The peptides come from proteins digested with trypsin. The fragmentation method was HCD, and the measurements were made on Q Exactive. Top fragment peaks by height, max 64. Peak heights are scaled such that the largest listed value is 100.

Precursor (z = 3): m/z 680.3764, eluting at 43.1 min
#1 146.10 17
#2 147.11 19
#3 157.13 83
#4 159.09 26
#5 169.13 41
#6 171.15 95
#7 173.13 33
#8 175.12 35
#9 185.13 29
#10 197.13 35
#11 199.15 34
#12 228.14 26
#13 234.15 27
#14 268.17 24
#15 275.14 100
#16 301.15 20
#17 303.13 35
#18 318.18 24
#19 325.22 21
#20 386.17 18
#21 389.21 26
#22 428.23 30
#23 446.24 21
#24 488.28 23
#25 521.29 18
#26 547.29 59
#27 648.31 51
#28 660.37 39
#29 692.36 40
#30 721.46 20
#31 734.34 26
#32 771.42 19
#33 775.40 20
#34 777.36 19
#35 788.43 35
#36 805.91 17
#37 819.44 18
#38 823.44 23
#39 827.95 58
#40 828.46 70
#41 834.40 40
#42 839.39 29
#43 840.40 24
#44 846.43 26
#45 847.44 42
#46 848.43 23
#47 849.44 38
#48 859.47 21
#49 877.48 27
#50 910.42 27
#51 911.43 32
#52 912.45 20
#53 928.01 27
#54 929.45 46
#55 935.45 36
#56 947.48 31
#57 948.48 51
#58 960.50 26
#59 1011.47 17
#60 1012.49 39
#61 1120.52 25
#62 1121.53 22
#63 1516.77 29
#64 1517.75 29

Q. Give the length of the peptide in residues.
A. Residue count: 19.

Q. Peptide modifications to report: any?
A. Yes, carbamidomethylation on C14.

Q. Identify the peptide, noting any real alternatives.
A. {"VVPVKPSLVGQTWC(cam)VANGK": 0.99}

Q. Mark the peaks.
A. 147.11 -> y1, 318.18 -> y3, 389.21 -> y4, 488.28 -> y5, 648.31 -> y6, 834.40 -> y7, 935.45 -> y8, 1120.52 -> y10, 1516.77 -> y14, 199.15 -> b2, 301.15 -> y3-NH3, 171.15 -> a2, 325.22 -> internal PVK, 159.09 -> W immonium

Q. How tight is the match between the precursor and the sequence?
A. Computed m/z 680.3751, giving +2.0 ppm error.

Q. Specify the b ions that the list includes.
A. b2.

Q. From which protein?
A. glucan endo-1,3-beta-D-glucosidase (Q9FLP4, Arabidopsis thaliana), residues 360 to 378; the same sequence is also encoded elsewhere (other genes: 6).